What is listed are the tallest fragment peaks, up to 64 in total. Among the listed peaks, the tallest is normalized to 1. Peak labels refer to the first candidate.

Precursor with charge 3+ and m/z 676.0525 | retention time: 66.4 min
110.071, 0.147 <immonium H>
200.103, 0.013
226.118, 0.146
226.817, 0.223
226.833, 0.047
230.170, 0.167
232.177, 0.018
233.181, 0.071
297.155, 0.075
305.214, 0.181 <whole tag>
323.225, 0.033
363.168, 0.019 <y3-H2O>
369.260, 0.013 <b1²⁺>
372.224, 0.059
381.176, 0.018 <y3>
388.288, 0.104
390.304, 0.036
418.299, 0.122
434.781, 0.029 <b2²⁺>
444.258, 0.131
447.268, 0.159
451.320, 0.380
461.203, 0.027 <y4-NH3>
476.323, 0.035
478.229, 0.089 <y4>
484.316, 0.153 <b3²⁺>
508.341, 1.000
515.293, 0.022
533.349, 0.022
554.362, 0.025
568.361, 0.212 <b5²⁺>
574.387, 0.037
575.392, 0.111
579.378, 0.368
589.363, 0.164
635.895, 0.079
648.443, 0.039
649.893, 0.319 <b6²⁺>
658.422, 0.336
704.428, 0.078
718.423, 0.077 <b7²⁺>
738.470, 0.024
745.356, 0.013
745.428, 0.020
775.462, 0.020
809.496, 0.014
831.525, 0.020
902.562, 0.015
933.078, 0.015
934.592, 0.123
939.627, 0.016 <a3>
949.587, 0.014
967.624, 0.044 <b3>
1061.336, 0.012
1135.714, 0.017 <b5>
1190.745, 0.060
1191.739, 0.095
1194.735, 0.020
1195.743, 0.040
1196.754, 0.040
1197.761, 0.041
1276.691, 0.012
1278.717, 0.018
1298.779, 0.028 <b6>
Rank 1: (+304.21)-K(+304.21)MVPAYHLPQAY
Probability: 0.99
PTMs: a TMTpro tag on the N-terminus and a TMTpro tag on K1
Molecular formula: C83[13C]14H150N18[15N]4O22S
Precursor error: -0.5 ppm
Cleavages seen: 8 of 11
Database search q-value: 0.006
Protein match: Long-chain-fatty-acid--CoA ligase (fadD, Q6MM42)
Species: Bdellovibrio bacteriovorus
Precursor neutral mass: 2025.136 Da
Order taken from the database: P4-A5, Q10-Y12

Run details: The protein sample was treated with trypsin for digestion. These spectra were measured on Orbitrap Fusion Lumos.